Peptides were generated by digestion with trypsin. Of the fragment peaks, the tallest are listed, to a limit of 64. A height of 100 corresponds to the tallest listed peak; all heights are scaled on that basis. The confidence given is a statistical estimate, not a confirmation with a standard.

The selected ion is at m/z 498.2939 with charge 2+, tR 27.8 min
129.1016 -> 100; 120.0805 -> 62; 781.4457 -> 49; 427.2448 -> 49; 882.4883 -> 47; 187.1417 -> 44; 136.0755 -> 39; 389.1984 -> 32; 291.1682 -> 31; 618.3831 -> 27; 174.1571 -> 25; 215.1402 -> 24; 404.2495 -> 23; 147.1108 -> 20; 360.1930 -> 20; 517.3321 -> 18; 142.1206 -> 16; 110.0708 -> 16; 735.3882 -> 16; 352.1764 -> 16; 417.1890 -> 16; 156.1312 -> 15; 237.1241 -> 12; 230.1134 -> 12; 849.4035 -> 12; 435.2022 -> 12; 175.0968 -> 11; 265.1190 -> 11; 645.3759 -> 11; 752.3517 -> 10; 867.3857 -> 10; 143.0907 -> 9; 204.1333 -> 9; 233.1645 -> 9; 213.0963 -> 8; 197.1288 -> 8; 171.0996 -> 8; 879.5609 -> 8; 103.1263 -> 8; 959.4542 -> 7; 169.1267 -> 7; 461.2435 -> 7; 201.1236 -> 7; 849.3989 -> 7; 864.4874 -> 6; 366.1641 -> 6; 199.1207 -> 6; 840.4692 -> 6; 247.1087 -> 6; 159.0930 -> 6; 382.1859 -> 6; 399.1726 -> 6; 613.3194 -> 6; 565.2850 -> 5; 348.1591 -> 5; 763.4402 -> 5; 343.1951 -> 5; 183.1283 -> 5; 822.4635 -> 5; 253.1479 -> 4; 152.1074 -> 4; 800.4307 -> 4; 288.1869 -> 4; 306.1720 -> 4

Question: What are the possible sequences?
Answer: ITYTILSGK (prob. 0.99)

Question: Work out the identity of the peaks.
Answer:
129.10 → y(1)-H2O+
136.08 → imm Y
147.11 → y(1)+
187.14 → a(2)+
197.13 → b(2)-H2O+
204.13 → y(2)+
215.14 → b(2)+
291.17 → y(3)+
360.19 → b(3)-H2O+
366.16 → internal-TYT
404.25 → y(4)+
461.24 → b(4)-H2O+
517.33 → y(5)+
618.38 → y(6)+
763.44 → y(7)-H2O+
781.45 → y(7)+
864.49 → y(8)-H2O+
882.49 → y(8)+